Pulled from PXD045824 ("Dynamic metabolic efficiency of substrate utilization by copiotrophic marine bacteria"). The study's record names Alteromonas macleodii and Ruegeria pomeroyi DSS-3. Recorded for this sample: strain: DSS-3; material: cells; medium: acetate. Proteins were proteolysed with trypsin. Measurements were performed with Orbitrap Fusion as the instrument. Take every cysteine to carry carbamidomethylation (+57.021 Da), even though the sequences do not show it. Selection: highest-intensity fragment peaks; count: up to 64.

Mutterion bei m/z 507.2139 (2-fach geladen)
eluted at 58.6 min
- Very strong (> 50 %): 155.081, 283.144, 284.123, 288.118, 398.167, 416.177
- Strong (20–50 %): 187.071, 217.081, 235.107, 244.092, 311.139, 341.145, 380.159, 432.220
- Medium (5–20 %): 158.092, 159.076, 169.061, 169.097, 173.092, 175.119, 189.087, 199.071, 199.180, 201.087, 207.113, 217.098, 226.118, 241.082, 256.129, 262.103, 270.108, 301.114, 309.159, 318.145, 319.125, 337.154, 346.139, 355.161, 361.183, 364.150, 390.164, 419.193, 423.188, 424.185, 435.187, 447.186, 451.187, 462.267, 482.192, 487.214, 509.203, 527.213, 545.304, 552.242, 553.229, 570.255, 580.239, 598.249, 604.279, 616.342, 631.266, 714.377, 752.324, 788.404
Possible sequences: {"YFSEAPGEGG": "99%"}
Theoretical neutral mass: 1012.4138 Da; Explained intensity: 60%; Bonds covered: 6 of 9; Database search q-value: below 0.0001; Neutral mass: 1012.413 Da
Fragment matches: 226.118 (int. APG); 244.092 (y3-H2O+); 262.103 (y3+); 270.108 (int. SEA-H2O); 283.144 (a2+); 284.123 (int. PGE); 288.118 (int. SEA); 301.114 (y4-H2O+); 311.139 (b2+); 319.125 (y4+); 341.145 (int. PGEG); 346.139 (int. FSE-H2O); 355.161 (int. EAPG); 364.150 (int. FSE); 380.159 (b3-H2O+); 398.167 (b3+); 416.177 (y5+); 435.187 (int. FSEA); 487.214 (y6+); 509.203 (b4-H2O+); 527.213 (b4+); 570.255 (a5+); 580.239 (b5-H2O+); 598.249 (b5+); 752.324 (b7+)
Likely also present: ESREEIGTALAGER, charge 3, m/z 506.59; its peaks: 175.119 (y1+); 217.081 (b2+); 361.183 (y3+); 432.220 (y4+); 545.304 (y5+); 616.342 (y6+); 631.266 (b5+)